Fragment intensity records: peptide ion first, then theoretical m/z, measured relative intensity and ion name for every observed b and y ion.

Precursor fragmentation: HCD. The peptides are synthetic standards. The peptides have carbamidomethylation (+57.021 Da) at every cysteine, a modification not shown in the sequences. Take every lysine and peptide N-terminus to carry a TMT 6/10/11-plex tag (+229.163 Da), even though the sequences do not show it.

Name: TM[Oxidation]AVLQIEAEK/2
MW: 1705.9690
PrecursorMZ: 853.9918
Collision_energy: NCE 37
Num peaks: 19
331.218 58 b1
376.276 100 y1
478.253 18 b2
505.318 45 y2
549.290 28 b3
576.355 79 y3
648.359 30 b4
705.398 63 y4
761.443 17 b5
818.482 48 y5
889.501 18 b6
946.541 38 y6
1002.586 7 b7
1059.625 47 y7
1131.628 6 b8
1158.693 17 y8
1202.665 1 b9
1229.730 12 y9
1331.708 3 b10

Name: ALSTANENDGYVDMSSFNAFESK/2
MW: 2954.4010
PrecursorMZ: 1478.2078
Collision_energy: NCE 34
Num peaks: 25
301.207 40 b1
376.276 36 y1
414.291 44 b2
463.308 68 y2
501.323 28 b3
592.350 29 y3
602.371 31 b4
673.408 35 b5
739.419 38 y4
787.451 28 b6
810.456 27 y5
916.494 49 b7
924.499 26 y6
1030.537 16 b8
1071.567 21 y7
1145.564 100 b9
1158.599 23 y8
1245.631 30 y9
1365.648 30 b11
1376.672 52 y10
1464.717 16 b12
1491.699 26 y11
1579.744 23 b13
1590.767 16 y12
1810.852 18 y14

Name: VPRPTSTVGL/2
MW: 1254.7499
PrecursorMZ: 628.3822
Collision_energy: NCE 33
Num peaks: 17
132.102 9 y1
189.123 28 y2
288.192 8 y3
329.239 100 b1
389.239 1 y4
390.750 4 b5++
434.266 8 b6++
476.271 3 y5
484.790 29 b7++
534.324 61 b8++
562.835 79 b9++
582.393 10 b3
674.372 7 y7
927.526 80 y9
968.573 7 b7
1067.641 6 b8
1124.662 3 b9

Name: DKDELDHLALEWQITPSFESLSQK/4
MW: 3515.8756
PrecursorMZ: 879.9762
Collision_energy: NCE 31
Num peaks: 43
296.187 2 y3++
345.197 2 b1
376.276 29 y1
409.245 2 b3++
437.903 2 b7+++
475.598 2 b8+++
499.277 9 b9+++
504.334 25 y2
534.300 2 y7++
536.971 7 b10+++
579.986 37 b11+++
587.821 9 b6++
591.366 62 y3
626.343 40 y9++
642.012 22 b12+++
656.351 12 b7++
676.867 12 y10++
684.698 100 b13+++
704.450 16 y4
712.893 18 b8++
722.393 23 b14+++
748.411 26 b9++
756.076 18 b15+++
788.426 2 b16+++
791.482 29 y5
804.953 20 b10++
817.482 6 b3
866.460 2 b18+++
869.475 59 b11++
920.525 17 y6
938.485 3 b20+++
962.514 32 b12++
1026.544 51 b13++
1067.593 10 y7
1083.086 36 b14++
1133.610 39 b15++
1154.625 9 y8
1174.636 7 b6
1225.652 4 b17++
1251.678 87 y9
1352.726 16 y10
1363.708 3 b19++
1465.810 4 y11

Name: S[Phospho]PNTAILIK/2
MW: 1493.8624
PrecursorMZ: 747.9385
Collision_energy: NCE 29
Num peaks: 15
376.276 39 y1
397.169 100 b1
489.360 21 y2
549.858 1 y8++
602.444 28 y3
608.264 6 b3
715.528 13 y4
780.349 2 b5
786.565 14 y5
887.613 8 y6
893.433 9 b6
1001.656 2 y7
1006.517 7 b7
1098.708 66 y8
1119.601 7 b8

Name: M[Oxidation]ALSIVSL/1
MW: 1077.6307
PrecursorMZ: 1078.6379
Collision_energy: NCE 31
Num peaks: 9
219.134 1 y2
318.202 2 y3
377.206 31 b1
448.243 36 b2
561.327 61 b3
648.359 100 b4
761.443 80 b5
860.511 77 b6
947.543 23 b7